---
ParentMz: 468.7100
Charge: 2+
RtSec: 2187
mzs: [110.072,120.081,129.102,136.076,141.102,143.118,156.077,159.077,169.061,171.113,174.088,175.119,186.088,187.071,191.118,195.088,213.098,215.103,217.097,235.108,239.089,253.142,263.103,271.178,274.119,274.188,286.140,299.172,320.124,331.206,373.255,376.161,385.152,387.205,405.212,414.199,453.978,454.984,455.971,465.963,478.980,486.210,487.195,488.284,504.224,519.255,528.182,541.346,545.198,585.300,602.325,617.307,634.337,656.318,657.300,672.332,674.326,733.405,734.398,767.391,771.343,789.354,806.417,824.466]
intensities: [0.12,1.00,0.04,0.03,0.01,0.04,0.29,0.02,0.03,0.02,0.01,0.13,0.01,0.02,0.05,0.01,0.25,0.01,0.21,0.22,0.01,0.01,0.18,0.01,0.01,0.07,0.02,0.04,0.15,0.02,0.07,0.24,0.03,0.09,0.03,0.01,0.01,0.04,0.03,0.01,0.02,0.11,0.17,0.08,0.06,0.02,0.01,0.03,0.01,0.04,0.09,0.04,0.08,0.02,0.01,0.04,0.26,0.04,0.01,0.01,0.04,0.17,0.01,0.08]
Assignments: Imm-H (110.072), Imm-F (120.081), Imm-Y (136.076), GL-CO internal (143.118), y_1 (156.077), GL internal (171.113), y_2-H2O (195.088), y_2 (213.098), a_2 (235.108), b_2 (263.103), DGL internal (286.140), GLQ internal (299.172), b_3 (320.124), y_3 (376.161), LQY internal (405.212), DGLQ internal (414.199), y_4-H2O (486.210), y_4-NH3 (487.195), y_4 (504.224), y_5 (617.307), y_6-NH3 (657.300), y_6 (674.326), y_7-H2O (771.343), y_7 (789.354)
Call: FDGLQYGH (prob. 90%)
Chemical formula: C43H57N11O13 | Theoretical neutral mass: 935.4137 Da | Mass error: -8.8 ppm | Explained intensity: 69% | Taxon: Homo sapiens | Stretches of unproven order: none

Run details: Source species: Homo sapiens. These are HCD spectra.